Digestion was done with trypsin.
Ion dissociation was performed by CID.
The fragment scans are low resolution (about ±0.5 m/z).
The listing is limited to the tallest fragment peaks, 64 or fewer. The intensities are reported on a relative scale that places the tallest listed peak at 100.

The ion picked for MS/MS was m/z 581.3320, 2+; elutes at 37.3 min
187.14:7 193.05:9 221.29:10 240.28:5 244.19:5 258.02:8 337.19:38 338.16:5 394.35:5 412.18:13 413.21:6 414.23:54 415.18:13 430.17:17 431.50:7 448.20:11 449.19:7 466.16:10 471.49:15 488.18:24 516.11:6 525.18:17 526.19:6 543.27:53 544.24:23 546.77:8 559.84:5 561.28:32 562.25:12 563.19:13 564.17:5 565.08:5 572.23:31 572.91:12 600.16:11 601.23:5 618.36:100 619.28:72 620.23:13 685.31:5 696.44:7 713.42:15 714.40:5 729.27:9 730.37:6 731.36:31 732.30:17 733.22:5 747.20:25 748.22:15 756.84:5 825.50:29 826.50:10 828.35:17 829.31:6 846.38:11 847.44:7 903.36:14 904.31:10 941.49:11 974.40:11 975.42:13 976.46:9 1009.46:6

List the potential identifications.
GYLDK(+6)LEPSK(+6)
Confidence: 99%
Next best: none close

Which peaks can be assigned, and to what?
y3 337.19
prec-18(2+) 572.23
b7 825.50
y7 828.35
y6 713.42
y8(2+) 471.49
y4-18 448.20
y8 941.49
b7 M+1 826.50
b2 221.29
y4 466.16
a2 193.05
y7 M+1 829.31
b9 1009.46
y2 240.28
y6 M+1 714.40

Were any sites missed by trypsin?
Count: 0.

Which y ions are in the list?
y2, y3, y4, y6, y7 and y8.

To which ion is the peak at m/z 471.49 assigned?
m/z 471.49 is due to y8(2+), that is, the last 8 residues (LDKLEPSK), charge 2+.